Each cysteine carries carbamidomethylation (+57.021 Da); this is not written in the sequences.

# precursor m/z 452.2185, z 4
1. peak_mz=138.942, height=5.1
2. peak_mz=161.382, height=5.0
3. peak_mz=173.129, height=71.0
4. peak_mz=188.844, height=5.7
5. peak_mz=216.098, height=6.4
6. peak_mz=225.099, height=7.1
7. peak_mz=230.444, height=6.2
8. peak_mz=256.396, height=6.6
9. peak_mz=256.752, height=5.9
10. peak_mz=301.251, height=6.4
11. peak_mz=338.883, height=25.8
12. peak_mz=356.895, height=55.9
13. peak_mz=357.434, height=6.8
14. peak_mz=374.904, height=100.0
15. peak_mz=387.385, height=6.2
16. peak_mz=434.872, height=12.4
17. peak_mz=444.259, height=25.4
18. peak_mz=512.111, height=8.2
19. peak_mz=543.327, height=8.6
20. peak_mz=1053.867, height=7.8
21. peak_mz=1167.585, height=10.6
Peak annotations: y(4)+ = 444.259, y(5)+ = 543.327, a(2)+ = 173.129
Proposed peptide: SINTSHDEQNHVATPR (prob. 60%)

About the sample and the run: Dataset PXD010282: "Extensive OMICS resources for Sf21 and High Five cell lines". The study's record names Spodoptera frugiperda and Trichoplusia ni. Recorded for this sample: strain: High Five; material: cells; extract: tryptic peptides, high pH reversed-phase prefractionated; method: MaxQuant Andromeda peak list, HCD FTMS. Proteins were proteolysed with trypsin. Fragments with a clear isotope pattern were recalculated as singly charged ions.